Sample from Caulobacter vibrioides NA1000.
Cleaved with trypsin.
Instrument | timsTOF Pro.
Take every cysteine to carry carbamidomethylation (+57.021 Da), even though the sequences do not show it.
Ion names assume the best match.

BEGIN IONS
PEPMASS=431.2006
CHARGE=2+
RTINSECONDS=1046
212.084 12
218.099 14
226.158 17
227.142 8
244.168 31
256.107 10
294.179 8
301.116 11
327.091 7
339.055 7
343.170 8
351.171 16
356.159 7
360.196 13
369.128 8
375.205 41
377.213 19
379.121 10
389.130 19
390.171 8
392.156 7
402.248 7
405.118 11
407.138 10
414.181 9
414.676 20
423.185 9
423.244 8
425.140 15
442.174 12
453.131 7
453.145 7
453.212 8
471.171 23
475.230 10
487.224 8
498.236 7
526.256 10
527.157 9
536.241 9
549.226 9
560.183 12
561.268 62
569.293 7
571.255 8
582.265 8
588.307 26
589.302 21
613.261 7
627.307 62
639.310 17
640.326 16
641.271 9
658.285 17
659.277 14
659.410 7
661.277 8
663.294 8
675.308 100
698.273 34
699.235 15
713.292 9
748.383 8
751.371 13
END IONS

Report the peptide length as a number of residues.
7 residues.

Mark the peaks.
244.168 -> y2, 375.205 -> y3, 561.268 -> y5, 675.308 -> y6, 227.142 -> y2-NH3, 487.224 -> y4-NH3, 658.285 -> y6-NH3, 698.273 -> b6-NH3, 301.116 -> int NGE

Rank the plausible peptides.
- WNGEMPK (confidence 90%)